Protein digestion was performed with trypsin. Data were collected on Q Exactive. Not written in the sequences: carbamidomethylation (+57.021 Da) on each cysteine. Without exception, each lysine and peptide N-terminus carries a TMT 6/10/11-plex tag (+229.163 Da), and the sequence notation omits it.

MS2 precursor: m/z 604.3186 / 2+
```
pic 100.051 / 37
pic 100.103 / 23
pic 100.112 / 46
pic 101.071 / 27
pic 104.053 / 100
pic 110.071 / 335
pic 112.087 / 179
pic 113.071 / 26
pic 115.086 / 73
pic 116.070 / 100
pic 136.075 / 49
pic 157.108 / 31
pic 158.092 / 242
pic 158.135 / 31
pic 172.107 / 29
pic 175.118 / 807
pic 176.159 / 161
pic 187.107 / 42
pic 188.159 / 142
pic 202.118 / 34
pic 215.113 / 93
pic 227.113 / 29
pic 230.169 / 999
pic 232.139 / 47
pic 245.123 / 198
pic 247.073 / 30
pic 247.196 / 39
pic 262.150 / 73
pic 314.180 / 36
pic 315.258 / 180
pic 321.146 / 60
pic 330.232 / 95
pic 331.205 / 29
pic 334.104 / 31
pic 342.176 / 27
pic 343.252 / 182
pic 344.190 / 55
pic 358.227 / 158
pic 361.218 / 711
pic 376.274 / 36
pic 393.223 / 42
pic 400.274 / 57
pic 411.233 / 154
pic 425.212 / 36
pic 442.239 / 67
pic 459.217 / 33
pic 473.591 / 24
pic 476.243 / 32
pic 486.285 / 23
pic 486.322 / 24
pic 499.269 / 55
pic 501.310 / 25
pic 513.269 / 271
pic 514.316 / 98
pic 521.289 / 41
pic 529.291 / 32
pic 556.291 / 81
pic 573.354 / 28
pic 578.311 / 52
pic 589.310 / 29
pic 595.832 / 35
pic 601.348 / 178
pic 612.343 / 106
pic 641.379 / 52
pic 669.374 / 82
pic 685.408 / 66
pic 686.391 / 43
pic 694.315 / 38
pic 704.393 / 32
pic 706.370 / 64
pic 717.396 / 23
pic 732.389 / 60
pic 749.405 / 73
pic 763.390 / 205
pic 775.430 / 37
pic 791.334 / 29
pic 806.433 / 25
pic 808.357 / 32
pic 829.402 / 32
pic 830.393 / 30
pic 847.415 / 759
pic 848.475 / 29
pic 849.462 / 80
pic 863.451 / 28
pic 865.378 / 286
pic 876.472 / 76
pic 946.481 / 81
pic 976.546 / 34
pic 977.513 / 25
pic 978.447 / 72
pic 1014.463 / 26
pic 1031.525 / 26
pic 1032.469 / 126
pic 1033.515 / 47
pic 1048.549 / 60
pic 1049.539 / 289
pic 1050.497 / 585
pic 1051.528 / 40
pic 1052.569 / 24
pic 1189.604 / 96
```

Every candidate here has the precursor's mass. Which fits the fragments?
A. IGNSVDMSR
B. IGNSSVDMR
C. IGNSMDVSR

C

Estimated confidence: 0.99
Assignments:
imm(M): 104.053
imm(R-NH3): 112.087
y(1)-H2O: 157.108
y(1)-NH3: 158.092
y(1): 175.118
VS internal: 187.107
tag ion: 230.169
y(2)-NH3: 245.123
MD internal: 247.073
y(2): 262.150
a(1): 315.258
SMD internal: 334.104
b(1): 343.252
y(3)-NH3: 344.190
y(3): 361.218
b(2): 400.274
y(4)-NH3: 459.217
y(4): 476.243
a(3): 486.322
b(3): 514.316
a(4): 573.354
b(4): 601.348
y(6): 694.315
a(5): 704.393
b(5): 732.389
y(7)-NH3: 791.334
y(7): 808.357
b(6)-H2O: 829.402
b(6)-NH3: 830.393
b(6): 847.415
y(8): 865.378
b(7): 946.481
b(8): 1033.515